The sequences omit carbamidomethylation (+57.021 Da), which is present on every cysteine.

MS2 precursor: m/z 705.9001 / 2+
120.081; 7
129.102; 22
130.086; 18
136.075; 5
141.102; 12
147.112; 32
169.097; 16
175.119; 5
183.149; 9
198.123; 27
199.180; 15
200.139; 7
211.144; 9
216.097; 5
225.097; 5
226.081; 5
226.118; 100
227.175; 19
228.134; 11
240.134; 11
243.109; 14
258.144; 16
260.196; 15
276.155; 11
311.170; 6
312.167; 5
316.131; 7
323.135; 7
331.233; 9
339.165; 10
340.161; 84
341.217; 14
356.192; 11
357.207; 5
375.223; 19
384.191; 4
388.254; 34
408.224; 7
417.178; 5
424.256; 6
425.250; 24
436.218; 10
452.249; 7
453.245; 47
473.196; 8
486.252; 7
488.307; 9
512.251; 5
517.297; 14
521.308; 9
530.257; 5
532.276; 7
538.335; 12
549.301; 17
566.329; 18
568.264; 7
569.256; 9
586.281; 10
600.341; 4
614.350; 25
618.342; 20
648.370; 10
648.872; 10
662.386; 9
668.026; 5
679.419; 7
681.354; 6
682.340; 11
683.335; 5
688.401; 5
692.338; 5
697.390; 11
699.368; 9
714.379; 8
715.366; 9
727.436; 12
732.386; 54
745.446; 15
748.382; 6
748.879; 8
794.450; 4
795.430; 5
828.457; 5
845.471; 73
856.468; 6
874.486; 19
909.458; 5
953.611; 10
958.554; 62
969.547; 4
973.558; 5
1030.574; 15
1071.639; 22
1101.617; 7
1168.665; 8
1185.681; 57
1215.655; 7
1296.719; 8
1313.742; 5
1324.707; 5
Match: PQNLLINTEGAIK - 0.99
Calculated monoisotopic mass: 1409.7878 Da; Precursor error: -1.5 ppm; Share of listed intensity explained: 67%; Bond coverage: 12 of 12; Precursor neutral mass: 1409.786 Da
Identified fragments: 226.12: b2+ | 340.16: b3+ | 845.47: y8+ | 958.55: y9+ | 1185.68: y11+ | 732.39: y7+ | 453.25: b4+ | 388.25: y4+ | 147.11: y1+ | 198.12: a2+ | 425.25: a4+ | 1071.64: y10+ | 129.10: y1-H2O+ | 618.34: y6+ | 227.18: int. LL | 130.09: y1-NH3+ | 566.33: b5+ | 549.30: b5-NH3+ | 199.18: int. LL-CO | 260.20: y2+ | 243.11: int. QN | 517.30: y5+ | 341.22: int. NLL | 538.34: a5+ | 228.13: int. NL | 697.39: prec-NH3++ | 356.19: int. QNL | 436.22: b4-NH3+ | 648.87: y12-H2O++ 13C | 648.37: y12-H2O++ | 715.37: y7-NH3+ | 662.39: b6-NH3+ | 331.23: y3+ | 1296.72: y12-NH3+ | 714.38: y7-H2O+ | 1168.67: y11-NH3+ | 323.14: b3-NH3+ | 679.42: b6+ | 200.14: int. NL-CO | 1313.74: y12+ | 216.10: int. NT | 312.17: a3+

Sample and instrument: The sample derives from Homo sapiens. Sample details: run type: fraction series; strain: HEK293; material: cells; dose: 250 µg peptide; fraction: 05. Proteolytic enzyme: trypsin. Fragmentation was carried out by HCD.